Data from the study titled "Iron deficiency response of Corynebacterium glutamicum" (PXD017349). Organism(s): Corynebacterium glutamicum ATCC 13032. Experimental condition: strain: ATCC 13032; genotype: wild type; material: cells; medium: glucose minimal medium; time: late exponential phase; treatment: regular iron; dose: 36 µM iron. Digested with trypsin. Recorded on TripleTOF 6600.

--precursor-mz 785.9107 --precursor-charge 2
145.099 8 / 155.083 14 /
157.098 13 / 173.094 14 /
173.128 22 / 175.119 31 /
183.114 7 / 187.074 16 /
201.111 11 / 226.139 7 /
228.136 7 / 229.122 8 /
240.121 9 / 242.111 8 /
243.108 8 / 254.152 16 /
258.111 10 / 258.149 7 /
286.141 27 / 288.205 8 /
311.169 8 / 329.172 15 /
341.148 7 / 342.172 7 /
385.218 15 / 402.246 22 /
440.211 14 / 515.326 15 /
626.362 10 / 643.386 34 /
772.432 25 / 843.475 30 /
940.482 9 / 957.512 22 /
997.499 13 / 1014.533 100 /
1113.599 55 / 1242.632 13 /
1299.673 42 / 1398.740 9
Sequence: ATVGEVGNAEQINIR [very strong]
Modifications: none
Precursor error: -2.7 ppm
Explained intensity: 83%
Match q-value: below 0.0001
Protein match: Large ribosomal subunit protein uL2 (rplB, Q8NT05)
Protein positions: 191-205
Protein's organism: Corynebacterium glutamicum
Measured neutral mass: 1569.807 Da
Residues the ladder does not order: A1-T2
Ion assignments: y1 (175.119), y2 (288.205), y3 (402.246), y4 (515.326), y5 (643.386), y6 (772.432), y7 (843.475), y8 (957.512), y9 (1014.533), y10 (1113.599), y11 (1242.632), y12 (1299.673), y13 (1398.740), b2 (173.094), y3-NH3 (385.218), y5-NH3 (626.362), y8-NH3 (940.482), y9-NH3 (997.499), b2-H2O (155.083), b3-H2O (254.152), b4-H2O (311.169), b5-H2O (440.211), a2 (145.099), internal VG (157.098), internal IN (228.136), internal GNA (243.108), internal EQ (258.111), internal VGE (286.141)